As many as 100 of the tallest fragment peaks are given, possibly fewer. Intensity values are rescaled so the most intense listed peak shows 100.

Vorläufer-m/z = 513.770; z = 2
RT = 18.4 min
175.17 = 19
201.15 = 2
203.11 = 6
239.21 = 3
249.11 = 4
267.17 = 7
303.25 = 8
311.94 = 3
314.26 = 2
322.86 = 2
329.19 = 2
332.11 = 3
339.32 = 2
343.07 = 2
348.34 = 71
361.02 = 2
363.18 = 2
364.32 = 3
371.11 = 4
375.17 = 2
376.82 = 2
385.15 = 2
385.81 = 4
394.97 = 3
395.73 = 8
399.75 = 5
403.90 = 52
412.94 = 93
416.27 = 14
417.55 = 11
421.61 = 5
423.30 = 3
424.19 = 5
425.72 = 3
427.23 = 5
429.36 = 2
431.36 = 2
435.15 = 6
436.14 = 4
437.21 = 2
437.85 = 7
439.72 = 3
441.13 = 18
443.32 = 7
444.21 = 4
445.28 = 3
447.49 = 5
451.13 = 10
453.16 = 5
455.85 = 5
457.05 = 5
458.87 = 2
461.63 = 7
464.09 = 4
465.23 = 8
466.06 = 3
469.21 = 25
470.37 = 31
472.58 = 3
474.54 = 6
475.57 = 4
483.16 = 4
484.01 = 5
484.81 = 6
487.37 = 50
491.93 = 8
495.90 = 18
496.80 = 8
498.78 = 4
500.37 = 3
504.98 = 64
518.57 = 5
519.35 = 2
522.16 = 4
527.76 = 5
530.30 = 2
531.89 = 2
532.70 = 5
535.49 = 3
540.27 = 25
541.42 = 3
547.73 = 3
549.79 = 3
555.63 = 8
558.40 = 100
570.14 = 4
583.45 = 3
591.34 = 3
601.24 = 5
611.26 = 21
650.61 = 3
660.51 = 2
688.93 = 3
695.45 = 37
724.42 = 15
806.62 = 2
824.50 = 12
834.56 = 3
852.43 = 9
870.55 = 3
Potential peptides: {"SDEHAALKR": "confident, 99%"}
Chemical formula: C42H71N15O15
Monoisotopic mass: 1025.5254 Da
Share of listed intensity explained: 66%
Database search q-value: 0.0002
Residues whose order the peaks leave open: S1-D2
Fragment assignments:
y1 175.17
y2 303.25
y3 416.27
y4 487.37
y5 558.40
y6 695.45
y6 2+ 348.34
y7 824.50
y7 2+ 412.94
b2 203.11
b3 332.11
b4 469.21
b5 540.27
b6 611.26
b7 724.42
b8 852.43
y7-H2O 2+ 403.90
b4-H2O 451.13
y8 2+ or y4-NH3 470.37
precursor-H2O 2+ 504.98

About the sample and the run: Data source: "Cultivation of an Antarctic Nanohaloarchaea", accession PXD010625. The proteins were cleaved with trypsin. The data come from Orbitrap Fusion Lumos. Fragment m/z values are accurate only to about 0.5.